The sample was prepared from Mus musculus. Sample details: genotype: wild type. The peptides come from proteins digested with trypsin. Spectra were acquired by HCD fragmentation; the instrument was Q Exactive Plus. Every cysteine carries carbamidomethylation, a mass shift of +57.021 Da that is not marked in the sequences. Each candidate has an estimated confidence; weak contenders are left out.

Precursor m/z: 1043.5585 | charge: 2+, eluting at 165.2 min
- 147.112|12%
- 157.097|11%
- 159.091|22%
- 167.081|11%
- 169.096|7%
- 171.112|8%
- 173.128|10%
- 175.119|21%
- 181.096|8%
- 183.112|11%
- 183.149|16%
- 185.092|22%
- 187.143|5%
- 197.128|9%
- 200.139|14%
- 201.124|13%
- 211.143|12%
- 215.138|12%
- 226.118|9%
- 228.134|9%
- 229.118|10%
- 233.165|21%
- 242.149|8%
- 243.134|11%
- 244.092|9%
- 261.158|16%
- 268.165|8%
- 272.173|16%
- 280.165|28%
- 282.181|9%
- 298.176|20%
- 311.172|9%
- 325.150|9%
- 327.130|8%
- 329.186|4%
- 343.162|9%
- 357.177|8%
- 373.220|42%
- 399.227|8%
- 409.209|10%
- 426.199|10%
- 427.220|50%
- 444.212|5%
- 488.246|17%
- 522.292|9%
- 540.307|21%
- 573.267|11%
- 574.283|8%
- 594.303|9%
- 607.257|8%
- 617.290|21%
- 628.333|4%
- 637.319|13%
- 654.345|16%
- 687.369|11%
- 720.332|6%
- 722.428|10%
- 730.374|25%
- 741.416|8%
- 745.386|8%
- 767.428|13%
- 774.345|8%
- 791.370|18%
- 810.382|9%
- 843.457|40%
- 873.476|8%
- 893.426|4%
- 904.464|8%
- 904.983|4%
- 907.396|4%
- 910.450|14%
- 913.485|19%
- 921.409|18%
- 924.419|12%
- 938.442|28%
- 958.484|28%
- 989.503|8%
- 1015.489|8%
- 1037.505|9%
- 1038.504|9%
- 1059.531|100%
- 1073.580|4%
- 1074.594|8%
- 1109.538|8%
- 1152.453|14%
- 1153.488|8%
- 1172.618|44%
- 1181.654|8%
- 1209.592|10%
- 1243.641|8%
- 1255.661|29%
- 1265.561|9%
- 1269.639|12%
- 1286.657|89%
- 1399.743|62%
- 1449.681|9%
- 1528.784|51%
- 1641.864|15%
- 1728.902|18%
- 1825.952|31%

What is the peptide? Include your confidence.
IFPSLELNITDLLEDTPR (confidence 99%)

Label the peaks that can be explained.
PS-CO internal: 157.097
PS-H2O internal: 167.081
SL-CO internal: 173.128
y1: 175.119
SL-H2O internal: 183.112
PS internal: 185.092
IT-CO internal: 187.143
IT-H2O internal: 197.128
LN-CO internal: 200.139
SL internal: 201.124
IT internal: 215.138
LN internal: 228.134
DL internal: 229.118
a2: 233.165
LE internal: 243.134
b2: 261.158
y2: 272.173
PSL-H2O internal: 280.165
PSL internal: 298.176
ELN internal: 357.177
y3: 373.220
PSLE internal: 427.220
NITD internal: 444.212
y4: 488.246
PSLEL internal: 540.307
y5: 617.290
PSLELN internal: 654.345
b6: 687.369
y6: 730.374
y7: 843.457
y16^2: 913.485
y8: 958.484
y9: 1059.531
y10: 1172.618
y11-NH3: 1269.639
y11: 1286.657
y12: 1399.743
y13: 1528.784
y14: 1641.864
y15: 1728.902
y16: 1825.952

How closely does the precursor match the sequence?
Theory gives m/z 1043.5570; the error is then +1.5 ppm.

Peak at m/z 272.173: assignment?
For m/z 272.173, the assignment is y2: the last 2 residues (PR), charge 1+.

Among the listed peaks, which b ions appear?
b2 and b6.

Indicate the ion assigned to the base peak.
m/z: 1059.531 | Ion: y9 | Description: the last 9 residues (TDLLEDTPR), charge 1+